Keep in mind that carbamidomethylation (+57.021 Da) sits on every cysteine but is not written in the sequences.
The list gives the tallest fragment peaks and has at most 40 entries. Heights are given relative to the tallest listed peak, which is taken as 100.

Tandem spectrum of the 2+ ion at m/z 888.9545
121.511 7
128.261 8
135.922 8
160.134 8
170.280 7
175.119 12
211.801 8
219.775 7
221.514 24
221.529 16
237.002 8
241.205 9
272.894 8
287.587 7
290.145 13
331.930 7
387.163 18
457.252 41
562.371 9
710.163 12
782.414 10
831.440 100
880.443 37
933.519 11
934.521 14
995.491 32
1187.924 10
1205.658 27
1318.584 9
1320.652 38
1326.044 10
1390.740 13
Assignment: DRDGQPQVVPVEGPQR [0.90]
Elemental formula: C74H121N25O26
Calculated mass: 1775.8915 Da
Bond coverage: 6 of 15
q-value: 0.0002
Source protein: Tenascin-X (TNXB, P22105)
Residues: 1098-1113
Precursor neutral mass: 1775.894 Da
Peak identities:
121.511 7 ?
128.261 8 ?
135.922 8 ?
160.134 8 ?
170.280 7 ?
175.119 12 y1
211.801 8 ?
219.775 7 ?
221.514 24 ?
221.529 16 ?
237.002 8 ?
241.205 9 ?
272.894 8 ?
287.587 7 ?
290.145 13 ?
331.930 7 ?
387.163 18 b3
457.252 41 y4
562.371 9 ?
710.163 12 ?
782.414 10 y7
831.440 100 y15^2
880.443 37 precursor-NH3^2
933.519 11 ?
934.521 14 ?
995.491 32 b9
1187.924 10 ?
1205.658 27 y11
1318.584 9 ?
1320.652 38 b12
1326.044 10 ?
1390.740 13 y13

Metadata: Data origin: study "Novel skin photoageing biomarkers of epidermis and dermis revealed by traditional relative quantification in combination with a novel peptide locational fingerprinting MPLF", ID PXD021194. Sampled organism(s): Homo sapiens. Peptides were produced with trypsin as the protease. Recorded on Q Exactive.